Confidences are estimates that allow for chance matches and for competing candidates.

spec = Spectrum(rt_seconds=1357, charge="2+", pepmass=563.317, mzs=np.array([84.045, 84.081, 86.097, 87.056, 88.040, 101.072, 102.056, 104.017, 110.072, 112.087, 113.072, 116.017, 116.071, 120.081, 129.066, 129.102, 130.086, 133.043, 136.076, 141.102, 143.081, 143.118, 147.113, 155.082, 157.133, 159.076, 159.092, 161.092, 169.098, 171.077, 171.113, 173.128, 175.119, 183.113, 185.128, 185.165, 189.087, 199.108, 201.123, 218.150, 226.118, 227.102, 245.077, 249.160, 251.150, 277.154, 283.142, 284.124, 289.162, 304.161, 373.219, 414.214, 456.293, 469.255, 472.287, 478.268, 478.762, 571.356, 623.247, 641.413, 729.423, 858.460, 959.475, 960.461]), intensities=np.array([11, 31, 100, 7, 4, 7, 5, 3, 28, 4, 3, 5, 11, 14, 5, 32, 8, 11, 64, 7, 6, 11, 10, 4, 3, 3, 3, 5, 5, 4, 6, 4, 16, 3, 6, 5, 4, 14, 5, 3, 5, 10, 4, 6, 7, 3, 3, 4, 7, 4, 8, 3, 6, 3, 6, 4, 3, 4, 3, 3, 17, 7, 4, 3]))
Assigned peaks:
84.045 immonium E-H2O
102.056 immonium E
112.087 immonium R-NH3
143.118 a2
171.113 b2
175.119 y1
373.219 y3
469.255 y9-H2O^2
472.287 y4
478.268 y9^2
571.356 y5
729.423 y7
858.460 y8
Plausible peptides:
#1 AVPEGTVVPTR (fairly high, 90%)
Mods: none
Elemental formula: C49H84N14O16
Share of listed intensity explained: 17%
Source protein: Nicotinamide phosphoribosyltransferase (RRG08_031808, A0AAE0Y776)
Location: 109-119
Precursor neutral mass: 1124.619 Da
Order taken from the database: A1-V2, G5-T6, P9-T10

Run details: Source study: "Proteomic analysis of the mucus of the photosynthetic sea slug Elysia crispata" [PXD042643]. Source organism: Elysia crispata. Sample details: material: mucus; time: adult. For digestion, trypsin was used. The spectra come from Q Exactive, and fragmentation was by HCD.